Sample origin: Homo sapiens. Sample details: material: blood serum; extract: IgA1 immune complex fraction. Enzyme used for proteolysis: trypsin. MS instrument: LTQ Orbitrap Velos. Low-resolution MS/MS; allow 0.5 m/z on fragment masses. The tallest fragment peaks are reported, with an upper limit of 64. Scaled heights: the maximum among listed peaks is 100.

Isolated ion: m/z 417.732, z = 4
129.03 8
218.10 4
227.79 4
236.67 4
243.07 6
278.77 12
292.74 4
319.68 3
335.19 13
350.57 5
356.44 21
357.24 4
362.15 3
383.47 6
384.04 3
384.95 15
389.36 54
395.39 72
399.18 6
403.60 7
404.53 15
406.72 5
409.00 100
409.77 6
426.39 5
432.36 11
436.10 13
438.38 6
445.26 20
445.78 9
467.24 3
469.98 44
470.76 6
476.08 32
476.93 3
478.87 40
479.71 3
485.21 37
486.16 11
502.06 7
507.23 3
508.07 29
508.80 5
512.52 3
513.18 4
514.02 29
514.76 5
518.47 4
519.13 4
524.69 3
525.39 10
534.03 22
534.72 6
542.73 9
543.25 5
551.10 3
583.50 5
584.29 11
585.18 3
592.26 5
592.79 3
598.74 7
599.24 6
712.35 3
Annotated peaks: y(3) (335.19), y(8)²⁺ (478.87), y(9)²⁺ (542.73), y(10)³⁺ (395.39), y(12)³⁺ (476.08), b(5) (485.21), b(6) (584.29), b(7) (712.35), b(12)³⁺ (445.26), b(14)³⁺ (508.07), b(10)-H2O²⁺ (525.39), b(5) M+1 (486.16), b(6) M+1 (585.18)
Leading candidate: GGKIEVQLKNEHTSK (0.99)
Elemental formula: C71H122N22O24 | Monoisotopic mass: 1666.9002 Da | Bond coverage: 6 of 14 | Source protein: Vitamin K-dependent protein S (PROS1, P07225) | Precursor neutral mass: 1666.899 Da | Residues whose order the peaks leave open: G1-K3, I4-E5, L8-H12, T13-S14